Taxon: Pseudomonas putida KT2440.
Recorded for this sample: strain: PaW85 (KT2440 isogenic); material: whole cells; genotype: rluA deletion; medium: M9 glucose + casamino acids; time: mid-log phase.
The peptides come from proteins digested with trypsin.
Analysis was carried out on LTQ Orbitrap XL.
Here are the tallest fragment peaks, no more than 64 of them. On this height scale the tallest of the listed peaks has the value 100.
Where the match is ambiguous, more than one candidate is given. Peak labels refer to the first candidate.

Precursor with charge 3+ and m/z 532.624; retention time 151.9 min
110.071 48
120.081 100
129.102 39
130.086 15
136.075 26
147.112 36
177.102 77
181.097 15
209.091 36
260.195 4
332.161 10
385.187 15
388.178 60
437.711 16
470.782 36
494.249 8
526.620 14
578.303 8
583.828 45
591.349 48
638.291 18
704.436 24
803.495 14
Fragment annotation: 147.112: y1 +K | 260.195: y2 +L | 591.349: y5 +PAY | 704.436: y6 +L | 803.495: y7 +V | 470.782: y8²⁺ +H | 583.828: y10²⁺ +PE | 129.102: y1-H2O | 130.086: y1-NH3 | 209.091: b2-NH3 | 638.291: b6-H2O | 388.178: b7-H2O²⁺ | 437.711: b8-H2O²⁺ | 494.249: b9-H2O²⁺ | 578.303: b11-H2O²⁺ | 526.620: prec-H2O³⁺ | 332.161: int(PAY) | 110.071: H immonium | 120.081: F immonium | 136.075: Y immonium
ID: QPGFPEHVLPAYLK
Certainty: firm
Chemical formula: C77H114N18O19 | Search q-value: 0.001 | Residues whose order the peaks leave open: Q1-F4, P5-E6, P10-Y12